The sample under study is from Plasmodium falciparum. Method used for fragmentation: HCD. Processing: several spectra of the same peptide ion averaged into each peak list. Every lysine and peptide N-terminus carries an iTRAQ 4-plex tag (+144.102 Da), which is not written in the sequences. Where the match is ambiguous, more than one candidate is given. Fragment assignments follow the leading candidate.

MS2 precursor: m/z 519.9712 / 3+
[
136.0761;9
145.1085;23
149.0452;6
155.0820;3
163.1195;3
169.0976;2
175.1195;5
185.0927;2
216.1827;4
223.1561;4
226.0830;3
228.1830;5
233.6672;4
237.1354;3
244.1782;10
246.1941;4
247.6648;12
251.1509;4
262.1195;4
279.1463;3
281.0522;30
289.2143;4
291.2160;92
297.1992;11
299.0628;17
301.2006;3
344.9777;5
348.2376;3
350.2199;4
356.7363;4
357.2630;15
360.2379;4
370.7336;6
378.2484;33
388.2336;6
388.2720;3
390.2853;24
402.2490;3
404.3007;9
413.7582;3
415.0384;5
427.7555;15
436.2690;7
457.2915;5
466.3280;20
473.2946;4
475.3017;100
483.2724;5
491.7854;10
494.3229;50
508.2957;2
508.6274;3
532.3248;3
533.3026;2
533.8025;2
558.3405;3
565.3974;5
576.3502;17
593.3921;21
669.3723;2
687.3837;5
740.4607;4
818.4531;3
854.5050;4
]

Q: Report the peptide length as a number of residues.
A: The peptide has 11 residues.

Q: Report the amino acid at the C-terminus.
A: Residue: lysine (K).

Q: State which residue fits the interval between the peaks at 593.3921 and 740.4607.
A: Gap 147.0686: phenylalanine (F), residue mass 147.0684.

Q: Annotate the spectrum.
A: 291.2160 [y1] | 378.2484 [y2] | 475.3017 [y3] | 576.3502 [y4] | 818.4531 [y6] | 244.1782 [b1] | 357.2630 [b2] | 494.3229 [b3] | 247.6648 [b3^2] | 593.3921 [b4] | 297.1992 [b4^2] | 740.4607 [b5] | 370.7336 [b5^2] | 854.5050 [b6] | 427.7555 [b6^2] | 491.7854 [b7^2] | 360.2379 [y2-H2O] | 457.2915 [y3-H2O] | 558.3405 [y4-H2O] | 687.3837 [y5-NH3] | 533.3026 [b8-H2O^2] | 216.1827 [a1] | 466.3280 [a3] | 565.3974 [a4] | 185.0927 [int PS] | 223.1561 [int IH-CO] | 237.1354 [int HV] | 251.1509 [int IH] | 262.1195 [int FN] | 350.2199 [int IHV] | 145.1085 [tag ion] | 533.8025 [b8-H2O^2+i]

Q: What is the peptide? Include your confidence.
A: VIHVFNQTPSK (confidence 99%)

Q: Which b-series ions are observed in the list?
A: b1, b2, b3, b4, b5, b6 and b7.